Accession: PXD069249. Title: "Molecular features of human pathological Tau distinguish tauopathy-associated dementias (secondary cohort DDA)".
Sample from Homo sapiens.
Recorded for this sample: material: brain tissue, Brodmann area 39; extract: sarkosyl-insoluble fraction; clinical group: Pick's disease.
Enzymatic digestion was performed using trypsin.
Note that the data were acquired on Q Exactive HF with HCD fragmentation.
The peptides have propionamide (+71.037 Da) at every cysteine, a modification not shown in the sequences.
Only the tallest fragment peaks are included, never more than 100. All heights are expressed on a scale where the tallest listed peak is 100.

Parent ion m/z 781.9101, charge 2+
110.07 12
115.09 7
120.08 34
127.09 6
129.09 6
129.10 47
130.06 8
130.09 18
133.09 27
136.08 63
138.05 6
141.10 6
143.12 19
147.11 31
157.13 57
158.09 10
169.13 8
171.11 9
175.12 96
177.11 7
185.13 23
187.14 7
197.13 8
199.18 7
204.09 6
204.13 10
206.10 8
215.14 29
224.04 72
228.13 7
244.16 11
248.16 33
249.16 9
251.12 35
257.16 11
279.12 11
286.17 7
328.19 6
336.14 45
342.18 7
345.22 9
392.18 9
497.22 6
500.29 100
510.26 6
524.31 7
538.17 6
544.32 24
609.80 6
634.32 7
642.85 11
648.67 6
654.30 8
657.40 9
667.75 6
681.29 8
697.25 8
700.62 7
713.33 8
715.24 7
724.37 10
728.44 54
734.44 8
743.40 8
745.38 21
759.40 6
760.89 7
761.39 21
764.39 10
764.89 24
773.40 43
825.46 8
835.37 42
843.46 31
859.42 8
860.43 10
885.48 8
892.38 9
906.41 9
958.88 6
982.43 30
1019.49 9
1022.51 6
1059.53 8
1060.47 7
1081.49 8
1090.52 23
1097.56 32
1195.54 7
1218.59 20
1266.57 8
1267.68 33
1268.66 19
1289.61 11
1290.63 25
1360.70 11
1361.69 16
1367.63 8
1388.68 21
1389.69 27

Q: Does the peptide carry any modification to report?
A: Modifications to report: none.

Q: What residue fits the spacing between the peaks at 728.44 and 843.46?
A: That is a gap of 115.02, so it matches aspartate (D) (residue mass 115.03).

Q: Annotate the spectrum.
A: 175.12 (y1); 345.22 (y3); 544.32 (y5); 657.40 (y6); 728.44 (y7); 843.46 (y8); 500.29 (y9 2+); 642.85 (y12 2+); 279.12 (b2); 336.14 (b3); 835.37 (b7); 906.41 (b8); 1019.49 (b9); 1090.52 (b10); 1218.59 (b11); 609.80 (b11 2+); 1289.61 (b12); 1388.68 (b13); 158.09 (y1-NH3); 257.16 (y2-NH3); 328.19 (y3-NH3); 825.46 (y8-H2O); 1097.56 (y10-NH3); 1267.68 (y12-NH3); 251.12 (a2); 1360.70 (a13); 773.40 (parent-NH3 2+); 143.12 (internal GI-CO); 157.13 (internal AI-CO); 171.11 (internal GI); 185.13 (internal AI); 120.08 (imm. F); 1389.69 (b13 13C)

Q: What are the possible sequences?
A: MFGIDRDAIAQAVR 0.99

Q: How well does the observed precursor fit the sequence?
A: With a calculated m/z of 781.9090, the error comes to +1.4 ppm.